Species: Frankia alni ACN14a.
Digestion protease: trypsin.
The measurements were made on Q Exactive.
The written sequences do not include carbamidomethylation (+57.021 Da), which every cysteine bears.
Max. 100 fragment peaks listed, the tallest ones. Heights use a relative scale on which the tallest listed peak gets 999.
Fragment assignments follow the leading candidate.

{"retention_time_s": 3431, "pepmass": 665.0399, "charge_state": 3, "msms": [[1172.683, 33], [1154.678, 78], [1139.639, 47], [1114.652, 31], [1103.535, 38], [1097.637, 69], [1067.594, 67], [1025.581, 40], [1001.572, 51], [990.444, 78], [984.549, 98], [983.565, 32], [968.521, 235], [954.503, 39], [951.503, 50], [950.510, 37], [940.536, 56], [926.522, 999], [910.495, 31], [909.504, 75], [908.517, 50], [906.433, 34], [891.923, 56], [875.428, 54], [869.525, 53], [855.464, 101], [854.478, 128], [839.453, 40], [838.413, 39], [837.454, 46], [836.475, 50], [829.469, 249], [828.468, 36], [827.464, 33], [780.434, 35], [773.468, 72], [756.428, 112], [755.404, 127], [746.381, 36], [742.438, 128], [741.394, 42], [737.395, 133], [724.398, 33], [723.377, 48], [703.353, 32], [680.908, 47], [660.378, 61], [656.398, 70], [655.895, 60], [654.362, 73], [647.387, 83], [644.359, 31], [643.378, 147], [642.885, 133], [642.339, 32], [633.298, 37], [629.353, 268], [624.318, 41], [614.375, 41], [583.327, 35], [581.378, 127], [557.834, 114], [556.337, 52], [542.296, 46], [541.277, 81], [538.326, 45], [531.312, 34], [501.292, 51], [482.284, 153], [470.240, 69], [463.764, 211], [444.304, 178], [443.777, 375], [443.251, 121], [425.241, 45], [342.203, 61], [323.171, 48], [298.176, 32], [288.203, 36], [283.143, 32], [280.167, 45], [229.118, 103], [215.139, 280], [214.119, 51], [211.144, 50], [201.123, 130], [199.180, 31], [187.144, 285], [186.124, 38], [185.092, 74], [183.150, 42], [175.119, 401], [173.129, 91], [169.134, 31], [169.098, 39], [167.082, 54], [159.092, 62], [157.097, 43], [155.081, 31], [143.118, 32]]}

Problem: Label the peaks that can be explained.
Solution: 175.12 = y1 +R; 482.28 = y4 +GLH; 629.35 = y5 +F; 742.44 = y6 +L; 829.47 = y7 +S; 926.52 = y8 +P; 463.76 = y8^2; 1139.64 = y10 +NV; 211.14 = b2 +LP; 583.33 = b6; 654.36 = b7 +A; 755.40 = b8 +T; 854.48 = b9 +V; 968.52 = b10 +N; 1067.59 = b11 +V; 908.52 = y8-18; 909.50 = y8-17; 737.40 = b8-18; 836.48 = b9-18; 950.51 = b10-18; 951.50 = b10-17; 183.15 = a2; 155.08 = int PG; 157.10 = int PS-28; 167.08 = int PS-18; 169.10 = int PA; 173.13 = int TV-28; 185.09 = int PS; 186.12 = int VN-28; 201.12 = int TV; 214.12 = int VN; 280.17 = int PSL-18; 298.18 = int PSL; 323.17 = int PGPA; 470.24 = int PGPAF; 541.28 = int PGPAFA

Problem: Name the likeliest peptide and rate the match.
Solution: {"LPGPAFATVNVPSLFGLHR": "98%"}

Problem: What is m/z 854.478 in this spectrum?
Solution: The peak at m/z 854.478 is the ion b9, which here means the first 9 residues (LPGPAFATV), charge 1+.